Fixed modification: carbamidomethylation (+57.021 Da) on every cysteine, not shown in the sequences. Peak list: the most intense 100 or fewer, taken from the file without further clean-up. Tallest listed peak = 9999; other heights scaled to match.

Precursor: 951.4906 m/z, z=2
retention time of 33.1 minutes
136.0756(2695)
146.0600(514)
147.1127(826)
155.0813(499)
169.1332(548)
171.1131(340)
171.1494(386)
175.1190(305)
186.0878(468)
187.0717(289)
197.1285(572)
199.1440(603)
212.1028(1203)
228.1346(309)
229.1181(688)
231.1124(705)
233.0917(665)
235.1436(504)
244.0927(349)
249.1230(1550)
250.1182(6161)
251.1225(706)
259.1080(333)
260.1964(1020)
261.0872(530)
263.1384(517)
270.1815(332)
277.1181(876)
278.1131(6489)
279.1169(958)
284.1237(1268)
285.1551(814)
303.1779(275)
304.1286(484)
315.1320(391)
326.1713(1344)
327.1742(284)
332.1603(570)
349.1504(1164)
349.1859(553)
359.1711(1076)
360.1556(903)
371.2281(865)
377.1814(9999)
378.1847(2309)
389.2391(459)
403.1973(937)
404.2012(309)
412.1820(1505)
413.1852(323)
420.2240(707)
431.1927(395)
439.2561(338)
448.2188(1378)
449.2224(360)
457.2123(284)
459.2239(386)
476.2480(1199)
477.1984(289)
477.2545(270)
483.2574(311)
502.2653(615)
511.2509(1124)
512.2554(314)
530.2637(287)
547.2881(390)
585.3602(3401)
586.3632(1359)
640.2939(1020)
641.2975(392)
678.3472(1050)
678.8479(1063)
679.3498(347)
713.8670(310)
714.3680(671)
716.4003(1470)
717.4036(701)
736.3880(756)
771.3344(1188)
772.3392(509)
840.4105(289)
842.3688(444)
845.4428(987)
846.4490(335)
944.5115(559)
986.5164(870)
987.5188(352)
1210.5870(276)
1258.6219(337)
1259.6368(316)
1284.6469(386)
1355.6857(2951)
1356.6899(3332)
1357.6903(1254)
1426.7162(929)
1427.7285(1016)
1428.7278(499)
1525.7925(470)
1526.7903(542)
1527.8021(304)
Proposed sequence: NYVVAPGEQVEMPVELK
Posterior probability: 0.99
Monoisotopic mass: 1900.9605 Da
Mass error: +3.3 ppm
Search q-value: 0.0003
Precursor neutral mass: 1900.967 Da
Order not fixed by the main ion series: N1-Y2, G7-Q9, P13-V14
Peak identities: 377.1814 b3+; 278.1131 b2+; 250.1182 a2+; 585.3602 y5+; 1356.6899 y12+ isotope; 1355.6857 y12+; 136.0756 imm Y; 378.1847 b3+ isotope; 412.1820 int(PGEQ); 716.4003 y6+; 586.3632 y5+ isotope; 326.1713 int(PVE); 284.1237 int(PGE); 1357.6903 y12+ 2nd isotope; 476.2480 b4+; 511.2509 int(PGEQV); 359.1711 b3-H2O+; 678.8479 y12++ isotope; 678.3472 y12++; 260.1964 y2+; 640.2939 int(PGEQVE); 1427.7285 y13+ isotope; 845.4428 y7+; 279.1169 b2+ isotope; 1426.7162 y13+; 360.1556 b3-NH3+; 371.2281 y3-H2O+; 147.1127 y1+; 251.1225 a2+ isotope; 717.4036 y6+ isotope; 229.1181 int(VE); 199.1440 int(VV); 197.1285 int(PV); 944.5115 y8+; 349.1859 a3+; 169.1332 int(PV-CO); 1526.7903 y14+ isotope; 261.0872 b2-NH3+; 263.1384 int(YV); 235.1436 int(YV-CO); 155.0813 int(PG); 1428.7278 y13+ 2nd isotope; 1525.7925 y14+; 389.2391 y3+; 641.2975 int(PGEQVE) isotope; 315.1320 int(GEQ); 547.2881 b5+; 171.1494 int(VV-CO); 459.2239 b4-NH3+; 679.3498 y12++ 2nd isotope; 171.1131 int(VA); 439.2561 int(PVEL); 1258.6219 y11+; 846.4490 y7+ isotope; 270.1815 int(VVA); 413.1852 int(PGEQ) isotope; 512.2554 int(PGEQV) isotope; 713.8670 y13++; 228.1346 int(QV); 1527.8021 y14+ 2nd isotope; 187.0717 int(GE); 530.2637 b5-NH3+; 457.2123 int(VEMP); 327.1742 int(PVE) isotope; 477.2545 b4+ isotope

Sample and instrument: The proteins underwent trypsin digestion. Instrument: Q Exactive (fragmentation by HCD).